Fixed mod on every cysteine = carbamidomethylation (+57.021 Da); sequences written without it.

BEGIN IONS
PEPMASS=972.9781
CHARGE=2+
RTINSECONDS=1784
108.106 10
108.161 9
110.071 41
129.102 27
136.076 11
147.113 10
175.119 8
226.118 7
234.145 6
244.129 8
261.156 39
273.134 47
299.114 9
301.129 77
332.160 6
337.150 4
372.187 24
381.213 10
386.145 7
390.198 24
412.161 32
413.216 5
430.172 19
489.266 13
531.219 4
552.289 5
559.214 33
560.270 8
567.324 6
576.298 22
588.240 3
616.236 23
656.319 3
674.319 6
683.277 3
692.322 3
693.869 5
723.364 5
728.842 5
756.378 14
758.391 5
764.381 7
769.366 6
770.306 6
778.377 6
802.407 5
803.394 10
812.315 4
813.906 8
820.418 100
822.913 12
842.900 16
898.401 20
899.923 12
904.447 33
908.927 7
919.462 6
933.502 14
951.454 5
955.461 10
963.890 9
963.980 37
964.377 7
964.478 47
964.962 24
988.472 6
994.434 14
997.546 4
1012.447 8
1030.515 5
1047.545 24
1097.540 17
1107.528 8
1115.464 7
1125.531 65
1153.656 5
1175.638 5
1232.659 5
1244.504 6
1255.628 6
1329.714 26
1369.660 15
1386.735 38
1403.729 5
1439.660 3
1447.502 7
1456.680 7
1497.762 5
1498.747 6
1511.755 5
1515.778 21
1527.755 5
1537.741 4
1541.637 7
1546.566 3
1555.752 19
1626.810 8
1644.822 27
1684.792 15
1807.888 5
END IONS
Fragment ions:
147.113: y(1) +K
261.156: y(2) +N
390.198: y(3) +E
489.266: y(4) +V
576.298: y(5) +S
723.364: y(6) +F
820.418: y(7) +P
933.502: y(8) +L
1047.545: y(9) +N
1175.638: y(10) +K
1232.659: y(11) +G
1329.714: y(12) +P
1386.735: y(13) +G
693.869: y(13) 2+
1515.778: y(14) +E
758.391: y(14) 2+
1644.822: y(15) +E
822.913: y(15) 2+
1807.888: y(16) +Y
904.447: y(16) 2+
301.129: b(2) +HY
430.172: b(3) +E
559.214: b(4) +E
616.236: b(5) +G
770.306: b(7) +PG
898.401: b(8) +K
1012.447: b(9) +N
1125.531: b(10) +L
1369.660: b(12) +PF
1456.680: b(13) +S
728.842: b(13) 2+
1555.752: b(14) +V
778.377: b(14) 2+
1684.792: b(15) +E
842.900: b(15) 2+
899.923: b(16) 2+ +N
129.102: y(1)-H2O
244.129: y(2)-NH3
372.187: y(3)-H2O
802.407: y(7)-H2O
803.394: y(7)-NH3
1030.515: y(9)-NH3
1497.762: y(14)-H2O
1498.747: y(14)-NH3
1626.810: y(15)-H2O
813.906: y(15)-H2O 2+
412.161: b(3)-H2O
994.434: b(9)-H2O
1107.528: b(10)-H2O
1439.660: b(13)-NH3
1537.741: b(14)-H2O
273.134: a(2)
531.219: a(4)
588.240: a(5)
1097.540: a(10)
1527.755: a(14)
332.160: int PFS
560.270: int PFSVE
110.071: imm(H)
136.076: imm(Y)
Candidates:
- HYEEGPGKNLPFSVENK, probability 99%
Mods: none
Elemental formula: C87H129N23O28
Monoisotopic mass: 1943.9377 Da
Precursor mass error: +2.0 ppm
Matched intensity: 76%
Bond coverage: 16 of 16
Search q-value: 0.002
Source protein: Cytochrome c oxidase subunit 7C, mitochondrial (COX7C, P15954)
Species: Homo sapiens
Observed mass: 1943.942 Da
Specificity: one end was not made by the enzyme

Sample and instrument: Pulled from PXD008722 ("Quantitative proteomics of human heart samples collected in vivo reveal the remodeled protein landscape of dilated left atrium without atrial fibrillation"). The sample under study is from Homo sapiens. Sample details: material: right atrium biopsy; clinical group: mitral valve regurgitation; fraction: 10. Digested with trypsin. The measurements used Q Exactive as the mass spectrometer and HCD for fragmentation.